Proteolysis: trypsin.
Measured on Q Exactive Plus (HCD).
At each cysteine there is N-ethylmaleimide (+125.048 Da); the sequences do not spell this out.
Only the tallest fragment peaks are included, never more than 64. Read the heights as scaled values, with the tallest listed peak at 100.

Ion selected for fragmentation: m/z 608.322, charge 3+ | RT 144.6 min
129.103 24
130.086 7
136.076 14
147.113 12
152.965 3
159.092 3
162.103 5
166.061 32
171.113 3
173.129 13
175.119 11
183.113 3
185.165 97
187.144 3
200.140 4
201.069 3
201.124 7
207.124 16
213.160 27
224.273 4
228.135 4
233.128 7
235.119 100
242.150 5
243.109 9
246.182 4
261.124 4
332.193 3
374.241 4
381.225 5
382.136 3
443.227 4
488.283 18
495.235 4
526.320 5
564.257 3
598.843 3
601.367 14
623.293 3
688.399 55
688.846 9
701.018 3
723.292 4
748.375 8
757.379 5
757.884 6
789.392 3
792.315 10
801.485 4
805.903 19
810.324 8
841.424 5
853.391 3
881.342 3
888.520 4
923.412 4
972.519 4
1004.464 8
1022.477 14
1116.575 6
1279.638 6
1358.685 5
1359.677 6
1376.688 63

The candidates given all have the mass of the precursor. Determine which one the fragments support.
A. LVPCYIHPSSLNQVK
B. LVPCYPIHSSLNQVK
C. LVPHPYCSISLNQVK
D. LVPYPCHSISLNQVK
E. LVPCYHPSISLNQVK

C: LVPHPYCSISLNQVK.

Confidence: 0.99
Ion assignments: y1 = 147.113; y2 = 246.182; y3 = 374.241; y4 = 488.283; y5 = 601.367; y6 = 688.399; y7 = 801.485; y8 = 888.520; y9 = 1116.575; y10 = 1279.638; y11 = 1376.688; y11^2+ = 688.846; y12^2+ = 757.379; y13^2+ = 805.903; b2 = 213.160; b8 = 1022.477; b13^2+ = 789.392; y1-H2O = 129.103; y1-NH3 = 130.086; y11-H2O = 1358.685; y12-H2O^2+ = 748.375; b8-H2O = 1004.464; a2 = 185.165; internal SI-CO = 173.129; internal SI-H2O = 183.113; internal LN-CO = 200.140; internal SI = 201.124; internal PH-CO = 207.124; internal LN = 228.135; internal PY-CO = 233.128; internal PH = 235.119; internal NQ = 243.109; internal PY = 261.124; internal SLNQ = 443.227; internal PHPY = 495.235; internal PHPYC = 723.292; internal PHPYCS = 810.324; immonium Y = 136.076; y12^2+ isotope = 757.884; y11-H2O isotope = 1359.677